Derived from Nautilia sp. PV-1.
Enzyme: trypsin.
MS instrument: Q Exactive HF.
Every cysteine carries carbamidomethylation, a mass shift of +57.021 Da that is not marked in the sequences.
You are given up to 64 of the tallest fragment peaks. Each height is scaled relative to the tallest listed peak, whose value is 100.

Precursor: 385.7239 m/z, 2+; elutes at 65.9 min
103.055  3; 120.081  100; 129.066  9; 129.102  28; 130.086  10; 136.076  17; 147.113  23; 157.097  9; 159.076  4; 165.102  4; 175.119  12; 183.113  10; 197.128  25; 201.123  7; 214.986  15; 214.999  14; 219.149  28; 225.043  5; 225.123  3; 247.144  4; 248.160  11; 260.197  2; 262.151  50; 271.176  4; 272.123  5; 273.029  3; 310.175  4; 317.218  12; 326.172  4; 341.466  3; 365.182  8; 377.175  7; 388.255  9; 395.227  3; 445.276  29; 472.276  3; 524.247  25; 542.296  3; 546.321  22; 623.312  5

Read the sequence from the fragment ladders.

Neutral mass 769.433 Da (precursor m/z 385.7239, 2+).

Stepping through the y ions from the C-terminus, beginning from water plus a proton (19.018):
y1 147.113: +128.095 = K
y2 260.197: +113.084 = L/I
y3 317.218: +57.021 = G
y4 388.255: +71.037 = A
y5 445.276: +57.021 = G
y6 546.321: +101.045 = T
Spacing between the final y ion and MH+: 224.12 = an open gap

From a start of one proton (1.007), the b ions read from the N-terminal end:
b 225.123: +224.116 = an open gap
b 326.172: +101.049 = T

These steps get as far as <gap 224.116>TGAGLK, leaving the gaps open. Read L as L or I.

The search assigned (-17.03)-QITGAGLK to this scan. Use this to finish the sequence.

224.116: (-17.03)-QI, 224.116 by calculation
Total: 769.433 Da calculated, 769.433 Da from the precursor.

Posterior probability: 0.99
Annotation: y1-H2O 129.102; y1-NH3 130.086; y1 147.113; a2 197.128; b2 225.123; y2 260.197; y3 317.218; b3 326.172; b4-H2O 365.182; y4 388.255; y5 445.276; y6 546.321